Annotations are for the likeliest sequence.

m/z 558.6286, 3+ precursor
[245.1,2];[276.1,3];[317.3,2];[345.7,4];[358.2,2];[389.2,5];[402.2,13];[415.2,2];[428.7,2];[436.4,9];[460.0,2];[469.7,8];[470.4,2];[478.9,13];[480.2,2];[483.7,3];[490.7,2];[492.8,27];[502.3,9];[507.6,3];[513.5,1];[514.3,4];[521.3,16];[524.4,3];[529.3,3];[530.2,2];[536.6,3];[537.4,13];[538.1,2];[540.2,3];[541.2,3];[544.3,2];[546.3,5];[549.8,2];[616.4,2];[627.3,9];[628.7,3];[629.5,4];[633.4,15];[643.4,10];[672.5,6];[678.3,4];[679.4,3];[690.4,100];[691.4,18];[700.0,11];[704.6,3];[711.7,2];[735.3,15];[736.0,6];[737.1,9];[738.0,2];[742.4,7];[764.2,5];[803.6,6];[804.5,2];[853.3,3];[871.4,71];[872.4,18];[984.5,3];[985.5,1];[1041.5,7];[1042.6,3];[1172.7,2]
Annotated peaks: y2 +EK 276.1, y3 +I 389.2, y4 +L 502.3, y5 +M 633.4, y6 +G 690.4, y6(2+) 345.7, y7 +I 803.6, y7(2+) 402.2, y9(2+) +DE 524.4, b5 514.3, b6 +L 627.3, b7 +D 742.4, b8 +E 871.4, b8(2+) 436.4, b9 +I 984.5, b9(2+) 492.8, b10 +G 1041.5, b10(2+) 521.3, b12(2+) +ML 643.4, b13(2+) +I 700.0, b9-H2O(2+) 483.7, y6+i 691.4, y7+i 804.5, b8+i 872.4, b9+i 985.5, b10+i 1042.6
Ranked matches:
1. SPESLLDEIGMLIEK 0.99
Modified residues: none
Formula: C73H124N16O26S
Monoisotopic mass: 1672.8593 Da
Precursor mass error: +2.8 ppm
Bond coverage: 9 of 14
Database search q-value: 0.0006
Organism: Butyrivibrio fibrisolvens

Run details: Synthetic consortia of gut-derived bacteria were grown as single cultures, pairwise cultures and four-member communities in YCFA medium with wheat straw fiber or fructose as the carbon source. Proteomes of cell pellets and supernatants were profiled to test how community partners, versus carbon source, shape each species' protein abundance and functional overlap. Sample details: medium: YCFA medium. Digestion: trypsin. Fragmentation used: CID. Fragments were measured at unit resolution, so match them within 0.5 m/z.